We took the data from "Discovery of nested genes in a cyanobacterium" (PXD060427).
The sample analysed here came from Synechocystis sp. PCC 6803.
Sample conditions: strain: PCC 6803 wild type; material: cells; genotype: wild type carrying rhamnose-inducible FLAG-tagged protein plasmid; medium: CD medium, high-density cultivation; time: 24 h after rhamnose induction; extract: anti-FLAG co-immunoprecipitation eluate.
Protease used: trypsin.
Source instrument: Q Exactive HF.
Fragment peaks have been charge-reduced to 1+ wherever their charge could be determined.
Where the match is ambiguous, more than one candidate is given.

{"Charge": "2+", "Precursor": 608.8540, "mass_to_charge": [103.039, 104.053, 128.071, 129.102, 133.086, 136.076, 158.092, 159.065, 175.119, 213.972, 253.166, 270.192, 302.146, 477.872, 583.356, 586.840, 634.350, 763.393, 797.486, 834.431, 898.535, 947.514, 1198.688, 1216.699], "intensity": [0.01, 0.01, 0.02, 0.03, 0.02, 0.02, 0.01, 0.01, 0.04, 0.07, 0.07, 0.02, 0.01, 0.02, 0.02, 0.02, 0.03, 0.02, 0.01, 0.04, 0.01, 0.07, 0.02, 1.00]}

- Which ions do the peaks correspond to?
  158.092 (y1-NH3), 175.119 (y1), 253.166 (b2-NH3), 270.192 (b2), 302.146 (y3-NH3), 583.356 (b5), 634.350 (y6), 763.393 (y7), 797.486 (b7), 834.431 (y8), 898.535 (b8), 947.514 (y9), 1216.699 (parent)

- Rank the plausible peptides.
  LRIAETLTGSR
P(correct): 0.99
Could also be: none

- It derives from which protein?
  Allophycocyanin alpha chain (apcA, Q01951), residues 37 to 47.

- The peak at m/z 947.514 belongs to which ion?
  The peak at m/z 947.514 is the ion y9, which here means the last 9 residues (IAETLTGSR), charge 1+.